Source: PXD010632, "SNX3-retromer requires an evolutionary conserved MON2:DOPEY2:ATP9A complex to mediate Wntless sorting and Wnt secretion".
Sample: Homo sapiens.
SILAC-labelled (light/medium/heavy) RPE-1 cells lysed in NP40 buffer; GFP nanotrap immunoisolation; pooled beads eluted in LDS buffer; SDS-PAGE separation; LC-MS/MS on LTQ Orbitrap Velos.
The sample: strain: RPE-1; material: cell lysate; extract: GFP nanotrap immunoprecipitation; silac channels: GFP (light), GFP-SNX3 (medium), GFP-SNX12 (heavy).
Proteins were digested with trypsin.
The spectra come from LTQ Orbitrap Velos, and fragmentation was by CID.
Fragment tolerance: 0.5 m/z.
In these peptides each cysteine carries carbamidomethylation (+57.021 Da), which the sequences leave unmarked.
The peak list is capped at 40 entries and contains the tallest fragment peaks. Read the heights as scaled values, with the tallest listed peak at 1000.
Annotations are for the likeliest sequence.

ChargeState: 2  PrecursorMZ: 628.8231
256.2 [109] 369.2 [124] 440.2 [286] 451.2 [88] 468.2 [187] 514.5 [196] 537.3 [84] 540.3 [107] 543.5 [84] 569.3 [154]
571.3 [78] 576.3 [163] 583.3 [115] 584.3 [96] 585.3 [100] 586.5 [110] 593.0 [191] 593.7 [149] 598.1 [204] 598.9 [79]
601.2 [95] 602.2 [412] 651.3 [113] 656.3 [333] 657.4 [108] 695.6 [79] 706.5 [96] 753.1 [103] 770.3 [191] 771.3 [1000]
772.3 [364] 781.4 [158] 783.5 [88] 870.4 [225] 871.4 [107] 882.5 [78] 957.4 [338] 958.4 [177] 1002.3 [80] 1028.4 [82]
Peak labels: 256.2: y2 +AR[Label:13C(6)15N(4)]; 369.2: y3 +L; 440.2: y4 +A; 569.3: y5 +E; 656.3: y6 +S; 771.3: y7 +D; 870.4: y8 +V; 957.4: y9 +S; 601.2: b6; 468.2: b5-H2O; 583.3: b6-H2O; 657.4: y6+i; 772.3: y7+i; 871.4: y8+i; 958.4: y9+i
Best match: GLESVDSEALAR[Label:13C(6)15N(4)], secure, 99%
PTMs: a heavy SILAC label on R12
Molecular formula: C45[13C]6H87N11[15N]4O21
Monoisotopic mass: 1255.6284 Da
Precursor mass error: +2.6 ppm
Intensity explained: 54%
Bonds covered: 8 of 11
Source protein: Formin-like protein 3 (FMNL3, Q8IVF7)
Position in protein: 477-488
Species: Homo sapiens
Residues the ladder does not order: G1-E3, A11-R12